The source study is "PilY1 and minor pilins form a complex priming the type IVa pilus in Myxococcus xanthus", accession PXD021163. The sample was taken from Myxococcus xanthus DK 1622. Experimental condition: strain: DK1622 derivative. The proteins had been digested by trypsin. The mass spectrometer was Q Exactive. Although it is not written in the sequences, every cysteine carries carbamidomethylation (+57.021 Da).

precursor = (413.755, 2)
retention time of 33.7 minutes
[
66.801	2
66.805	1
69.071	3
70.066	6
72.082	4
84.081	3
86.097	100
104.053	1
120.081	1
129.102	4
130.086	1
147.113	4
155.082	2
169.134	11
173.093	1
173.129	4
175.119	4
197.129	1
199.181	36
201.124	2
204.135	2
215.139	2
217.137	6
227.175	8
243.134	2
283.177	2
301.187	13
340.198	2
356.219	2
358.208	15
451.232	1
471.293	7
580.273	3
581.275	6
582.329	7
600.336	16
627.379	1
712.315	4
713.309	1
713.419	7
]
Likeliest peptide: IIELGPGK 99%
Molecular formula: C38H67N9O11 | Cleavages seen: 7 of 7 | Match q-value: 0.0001 | Precursor neutral mass: 825.495 Da | Stretches of unproven order: none
Fragment assignments:
imm P: 70.066
imm K-NH3: 84.081
imm L/I: 86.097
y1-H2O: 129.102
y1-NH3: 130.086
y1: 147.113
int. GP: 155.082
a2: 199.181
y2: 204.135
int. IE-CO: 215.139
b2: 227.175
int. IE: 243.134
y3-H2O: 283.177
y3: 301.187
y4-H2O: 340.198
b3: 356.219
y4: 358.208
y5: 471.293
y6-H2O: 582.329
y6: 600.336
y7: 713.419